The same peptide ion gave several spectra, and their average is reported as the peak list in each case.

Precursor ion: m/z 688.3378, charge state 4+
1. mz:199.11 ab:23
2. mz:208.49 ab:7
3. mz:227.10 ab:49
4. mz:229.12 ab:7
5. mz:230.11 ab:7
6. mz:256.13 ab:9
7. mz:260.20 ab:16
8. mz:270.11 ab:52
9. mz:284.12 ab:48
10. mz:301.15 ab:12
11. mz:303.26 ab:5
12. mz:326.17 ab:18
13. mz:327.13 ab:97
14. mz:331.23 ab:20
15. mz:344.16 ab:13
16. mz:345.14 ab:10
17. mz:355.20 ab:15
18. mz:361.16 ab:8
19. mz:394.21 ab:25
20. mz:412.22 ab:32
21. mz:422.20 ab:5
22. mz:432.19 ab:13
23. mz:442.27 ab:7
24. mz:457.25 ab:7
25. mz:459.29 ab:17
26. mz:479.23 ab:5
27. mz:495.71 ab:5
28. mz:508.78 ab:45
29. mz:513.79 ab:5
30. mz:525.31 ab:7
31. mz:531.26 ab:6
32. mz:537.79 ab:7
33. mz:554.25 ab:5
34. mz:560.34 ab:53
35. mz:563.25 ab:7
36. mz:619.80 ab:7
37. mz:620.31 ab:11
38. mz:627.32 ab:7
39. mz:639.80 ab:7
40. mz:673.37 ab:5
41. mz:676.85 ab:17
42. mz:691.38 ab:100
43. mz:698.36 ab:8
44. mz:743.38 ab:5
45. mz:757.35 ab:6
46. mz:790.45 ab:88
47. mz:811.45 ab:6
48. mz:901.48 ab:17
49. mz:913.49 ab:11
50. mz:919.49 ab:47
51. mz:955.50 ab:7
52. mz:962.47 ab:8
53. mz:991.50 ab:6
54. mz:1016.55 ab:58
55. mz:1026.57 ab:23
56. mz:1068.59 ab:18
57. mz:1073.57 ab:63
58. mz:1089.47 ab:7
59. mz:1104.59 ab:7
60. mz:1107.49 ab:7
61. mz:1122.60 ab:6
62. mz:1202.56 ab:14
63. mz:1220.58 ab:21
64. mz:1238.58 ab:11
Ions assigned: 260.20 = y2+ | 331.23 = y3+ | 459.29 = y4+ | 560.34 = y5+ | 691.38 = y6+ | 790.45 = y7+ | 919.49 = y8+ | 1016.55 = y9+ | 508.78 = y9++ | 1073.57 = y10+ | 442.27 = y4-NH3+ | 673.37 = y6-H2O+ | 901.48 = y8-H2O+ | 199.11 = internal PE-CO | 227.10 = internal PE | 229.12 = internal EV | 230.11 = internal TQ | 270.11 = internal PGD | 284.12 = internal GPE | 301.15 = internal TQA | 326.17 = internal PEV | 327.13 = internal PGDG | 361.16 = internal MTQ | 432.19 = internal MTQA
Possible identities:
  MSKN[Deamidated]YH[Phospho]IAVLPGDGIGPEVMTQALK 0.99
Modifications: deamidation on N4 and phosphorylation on H6; Protein match: 3-isopropylmalate dehydrogenase (leuB, P30125); Position in protein: 1-25; Order not shown by the fragments: M1-I15, L24-K25

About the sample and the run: Sample origin: Escherichia coli. The spectra were recorded with HCD fragmentation.